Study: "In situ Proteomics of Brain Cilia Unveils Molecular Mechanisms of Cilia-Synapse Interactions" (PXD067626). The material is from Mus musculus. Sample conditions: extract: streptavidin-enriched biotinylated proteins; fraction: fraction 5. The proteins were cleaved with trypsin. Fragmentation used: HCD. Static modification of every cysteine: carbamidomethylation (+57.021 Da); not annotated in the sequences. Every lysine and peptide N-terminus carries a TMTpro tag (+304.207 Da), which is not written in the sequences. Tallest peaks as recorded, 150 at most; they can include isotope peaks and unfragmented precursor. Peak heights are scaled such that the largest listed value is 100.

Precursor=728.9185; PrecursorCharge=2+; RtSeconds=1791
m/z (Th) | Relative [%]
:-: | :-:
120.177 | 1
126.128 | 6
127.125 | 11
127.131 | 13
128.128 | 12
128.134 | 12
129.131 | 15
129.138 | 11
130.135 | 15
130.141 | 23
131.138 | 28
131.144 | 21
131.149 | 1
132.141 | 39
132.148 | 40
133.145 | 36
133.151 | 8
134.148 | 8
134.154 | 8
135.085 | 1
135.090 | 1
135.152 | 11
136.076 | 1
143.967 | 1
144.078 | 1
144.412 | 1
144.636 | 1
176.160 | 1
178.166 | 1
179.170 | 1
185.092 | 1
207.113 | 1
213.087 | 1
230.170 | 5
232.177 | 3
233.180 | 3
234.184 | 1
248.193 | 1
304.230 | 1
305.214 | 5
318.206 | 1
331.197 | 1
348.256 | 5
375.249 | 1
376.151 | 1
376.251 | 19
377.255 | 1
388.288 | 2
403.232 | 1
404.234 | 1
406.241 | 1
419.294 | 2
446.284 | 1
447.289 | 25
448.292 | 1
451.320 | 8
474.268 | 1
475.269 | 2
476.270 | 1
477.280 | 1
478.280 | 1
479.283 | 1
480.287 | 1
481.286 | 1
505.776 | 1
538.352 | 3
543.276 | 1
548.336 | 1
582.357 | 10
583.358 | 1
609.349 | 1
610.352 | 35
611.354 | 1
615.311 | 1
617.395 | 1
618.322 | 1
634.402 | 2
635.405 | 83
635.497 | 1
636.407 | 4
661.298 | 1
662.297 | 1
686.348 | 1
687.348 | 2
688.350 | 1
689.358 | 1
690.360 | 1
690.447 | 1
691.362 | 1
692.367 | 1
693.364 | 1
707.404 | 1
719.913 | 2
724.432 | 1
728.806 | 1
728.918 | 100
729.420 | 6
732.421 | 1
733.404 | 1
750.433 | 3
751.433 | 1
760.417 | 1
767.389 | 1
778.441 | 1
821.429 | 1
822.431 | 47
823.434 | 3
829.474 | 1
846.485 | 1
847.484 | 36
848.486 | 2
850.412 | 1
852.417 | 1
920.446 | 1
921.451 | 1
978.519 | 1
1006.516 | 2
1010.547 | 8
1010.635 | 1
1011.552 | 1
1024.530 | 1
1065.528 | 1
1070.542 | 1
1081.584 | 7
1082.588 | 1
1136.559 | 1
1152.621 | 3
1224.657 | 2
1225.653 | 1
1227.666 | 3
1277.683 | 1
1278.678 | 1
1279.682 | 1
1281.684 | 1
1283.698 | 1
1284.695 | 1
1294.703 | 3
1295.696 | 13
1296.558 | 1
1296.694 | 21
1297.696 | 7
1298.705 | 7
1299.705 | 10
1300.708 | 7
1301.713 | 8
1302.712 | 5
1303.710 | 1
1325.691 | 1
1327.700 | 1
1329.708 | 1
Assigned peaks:
126.13 reporter ion
127.13 reporter ion
127.13 reporter ion
128.13 reporter ion
128.13 reporter ion
129.13 reporter ion
129.14 reporter ion
130.14 reporter ion
130.14 reporter ion
131.14 reporter ion
131.14 reporter ion
131.15 reporter ion
132.14 reporter ion
132.15 reporter ion
133.15 reporter ion
133.15 reporter ion
134.15 reporter ion
134.15 reporter ion
135.15 reporter ion
136.08 Imm-Y
185.09 int(PS)
213.09 int(PD)
305.21 whole tag
348.26 a1
376.15 int(YPD)
376.25 b1
377.26 b1 isotope
419.29 a2
447.29 b2
448.29 b2 isotope
451.32 y1
505.78 y6++
538.35 y2
582.36 a3
583.36 a3 isotope
610.35 b3
611.35 b3 isotope
617.40 y3-H2O
635.41 y3
636.41 y3 isotope
707.40 b4
719.91 precursor-H2O++
728.92 precursor++
729.42 precursor++ isotope
732.42 y4-H2O
733.40 y4-NH3
750.43 y4
751.43 y4 isotope
822.43 b5
823.43 b5 isotope
829.47 y5-H2O
847.48 y5
848.49 y5 isotope
978.52 a7
1006.52 b7
1010.55 y6
1011.55 y6 isotope
1081.58 y7
1082.59 y7 isotope
Best hit: AAYPDPSK
Estimated confidence: 0.99
Not ruled out: n/a
Modifications: only the fixed ones
Error: +0.4 ppm
Intensity explained: 83%
Cleavages seen: 7 of 7
Protein match: Tyrosine--tRNA ligase, cytoplasmic (Yars1, Q91WQ3)
Protein positions: 339-346
Measured neutral mass: 1455.822 Da
Cleavage: one end was not made by the enzyme